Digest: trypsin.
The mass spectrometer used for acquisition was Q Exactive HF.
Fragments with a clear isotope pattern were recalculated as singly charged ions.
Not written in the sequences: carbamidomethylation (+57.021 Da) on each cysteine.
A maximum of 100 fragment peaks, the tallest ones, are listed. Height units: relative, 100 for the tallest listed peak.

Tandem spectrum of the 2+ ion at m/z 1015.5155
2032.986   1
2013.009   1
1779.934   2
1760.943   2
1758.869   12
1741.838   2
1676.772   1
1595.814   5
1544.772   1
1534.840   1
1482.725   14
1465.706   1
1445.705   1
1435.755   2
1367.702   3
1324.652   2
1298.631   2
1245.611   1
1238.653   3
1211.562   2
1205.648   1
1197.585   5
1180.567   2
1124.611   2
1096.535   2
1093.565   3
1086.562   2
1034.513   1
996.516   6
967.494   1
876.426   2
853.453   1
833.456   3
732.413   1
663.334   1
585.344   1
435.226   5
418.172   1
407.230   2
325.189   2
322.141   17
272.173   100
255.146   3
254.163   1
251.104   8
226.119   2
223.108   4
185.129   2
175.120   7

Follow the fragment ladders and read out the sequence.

In neutral form, the 2+ precursor at m/z 1015.5155 has a mass of 2029.016 Da.

y ions read from the C-terminal end; the starting point is water plus a proton (19.018):
y1 175.120: +156.102 = R
y2 272.173: +97.053 = P
y(n) 585.344: +313.171 = a gap of unknown composition
y(n) 732.413: +147.069 = F
y(n) 833.456: +101.043 = T
y(n) 996.516: +163.060 = Y
y(n) 1124.611: +128.095 = K
y(n) 1238.653: +114.042 = N
y(n) 1367.702: +129.049 = E
y(n) 1482.725: +115.023 = D
y(n) 1595.814: +113.089 = L/I
y(n) 1779.934: +184.120 = possibly A + L/I (order not shown)
Taking the last y ion from MH+ leaves 250.09 = possibly S + Y (order not shown)

Take a proton (1.007) as the start and read the b series from the N-terminus:
b2 251.104: +250.097 = possibly S + Y (order not shown)
b3 322.141: +71.037 = A
b4 435.226: +113.085 = L/I
b6 663.334: +228.108 = possibly D + L/I, or E + V, or M + P (order not shown)
b(n) 1034.513: +371.179 = a gap of unknown composition
b(n) 1197.585: +163.072 = Y
b(n) 1298.631: +101.046 = T
b(n) 1445.705: +147.074 = F
b(n) 1544.772: +99.067 = V
b(n) 1758.869: +214.097 = possibly D + V (order not shown)
Difference between MH+ less water and the last b ion: 253.14 = possibly P + R (order not shown)

These steps get as far as <250.097>ALLDENKYTFV<214.097>PR, leaving the gaps open. Each L may be isoleucine.

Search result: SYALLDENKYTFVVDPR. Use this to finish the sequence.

Gap 250.097 -> SY (250.095)
Gap 214.097 -> VD (214.095)
Whole peptide: calculated 2029.016 Da, measured 2029.016.

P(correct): 99%
Peak assignments: y1+ = 175.120, y2+ = 272.173, y5+ = 585.344, y6+ = 732.413, y7+ = 833.456, y8+ = 996.516, y9+ = 1124.611, y10+ = 1238.653, y11+ = 1367.702, y12+ = 1482.725, y13+ = 1595.814, y15+ = 1779.934, b2+ = 251.104, b3+ = 322.141, b4+ = 435.226, b6+ = 663.334, b9+ = 1034.513, b10+ = 1197.585, b11+ = 1298.631, b12+ = 1445.705, b13+ = 1544.772, b15+ = 1758.869, y2-H2O+ = 254.163, y2-NH3+ = 255.146, y12-NH3+ = 1465.706, b10-NH3+ = 1180.567, b15-NH3+ = 1741.838, a2+ = 223.108, a4+ = 407.230, internal AL = 185.129